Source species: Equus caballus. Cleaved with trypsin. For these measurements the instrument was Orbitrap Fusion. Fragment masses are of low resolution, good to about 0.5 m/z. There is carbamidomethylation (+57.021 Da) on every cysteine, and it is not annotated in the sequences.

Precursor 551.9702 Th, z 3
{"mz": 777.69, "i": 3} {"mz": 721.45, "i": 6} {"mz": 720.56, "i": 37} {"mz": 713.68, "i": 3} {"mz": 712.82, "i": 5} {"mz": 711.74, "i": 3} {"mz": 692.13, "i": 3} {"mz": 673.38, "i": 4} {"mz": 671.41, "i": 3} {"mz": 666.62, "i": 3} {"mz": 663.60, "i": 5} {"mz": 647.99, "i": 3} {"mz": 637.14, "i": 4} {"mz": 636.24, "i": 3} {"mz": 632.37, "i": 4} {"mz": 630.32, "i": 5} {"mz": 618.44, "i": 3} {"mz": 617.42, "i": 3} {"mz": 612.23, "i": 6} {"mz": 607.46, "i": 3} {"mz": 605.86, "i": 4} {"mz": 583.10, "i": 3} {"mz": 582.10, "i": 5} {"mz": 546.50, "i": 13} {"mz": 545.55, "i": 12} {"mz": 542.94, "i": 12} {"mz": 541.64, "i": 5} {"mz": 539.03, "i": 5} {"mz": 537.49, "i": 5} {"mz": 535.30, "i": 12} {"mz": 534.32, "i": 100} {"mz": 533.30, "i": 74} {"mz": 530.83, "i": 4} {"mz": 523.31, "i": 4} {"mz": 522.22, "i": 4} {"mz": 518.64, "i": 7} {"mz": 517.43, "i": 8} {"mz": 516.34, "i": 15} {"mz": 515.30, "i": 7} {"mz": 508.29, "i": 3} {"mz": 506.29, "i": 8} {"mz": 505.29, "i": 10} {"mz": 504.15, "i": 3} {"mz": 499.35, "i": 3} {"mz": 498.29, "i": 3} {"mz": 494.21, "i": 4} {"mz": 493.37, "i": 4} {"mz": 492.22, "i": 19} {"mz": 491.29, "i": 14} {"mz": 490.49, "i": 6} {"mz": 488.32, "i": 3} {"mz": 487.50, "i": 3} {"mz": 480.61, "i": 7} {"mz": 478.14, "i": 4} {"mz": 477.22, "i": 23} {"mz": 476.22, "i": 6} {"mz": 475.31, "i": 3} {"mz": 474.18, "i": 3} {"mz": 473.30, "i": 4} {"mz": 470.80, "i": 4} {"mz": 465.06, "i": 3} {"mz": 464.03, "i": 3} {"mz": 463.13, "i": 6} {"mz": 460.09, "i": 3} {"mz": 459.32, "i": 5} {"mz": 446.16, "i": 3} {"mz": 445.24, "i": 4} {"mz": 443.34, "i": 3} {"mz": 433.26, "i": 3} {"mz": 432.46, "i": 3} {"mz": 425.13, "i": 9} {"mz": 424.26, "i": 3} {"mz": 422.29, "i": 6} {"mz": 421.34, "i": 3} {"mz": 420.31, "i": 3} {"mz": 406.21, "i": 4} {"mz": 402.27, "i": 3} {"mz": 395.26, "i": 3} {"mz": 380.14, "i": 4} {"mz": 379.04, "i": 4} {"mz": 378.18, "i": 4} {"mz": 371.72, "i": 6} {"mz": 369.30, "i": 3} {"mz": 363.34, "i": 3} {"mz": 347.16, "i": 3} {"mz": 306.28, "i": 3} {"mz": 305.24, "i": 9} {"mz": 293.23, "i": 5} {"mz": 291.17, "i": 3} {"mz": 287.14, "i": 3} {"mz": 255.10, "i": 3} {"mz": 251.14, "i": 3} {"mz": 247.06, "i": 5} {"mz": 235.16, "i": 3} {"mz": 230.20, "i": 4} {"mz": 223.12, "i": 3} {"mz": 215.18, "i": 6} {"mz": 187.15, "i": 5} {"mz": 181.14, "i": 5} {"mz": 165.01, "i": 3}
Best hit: TLNDKFASFIDKVR
Confidence: 98%
Next best: none in contention
Modifications: none
Precursor error: +0.1 ppm
Bonds covered: 2 of 13
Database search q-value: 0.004
Taxon: Equus caballus
Precursor neutral mass: 1652.889 Da
Order taken from the database: T1-L2, N3-D11, K12-R14
Explained peaks: y(9)-17^2+ or y(9)-18^2+ at 533.30 | y(12)^2+ at 720.56 | b(2) at 215.18 | y(3) at 402.27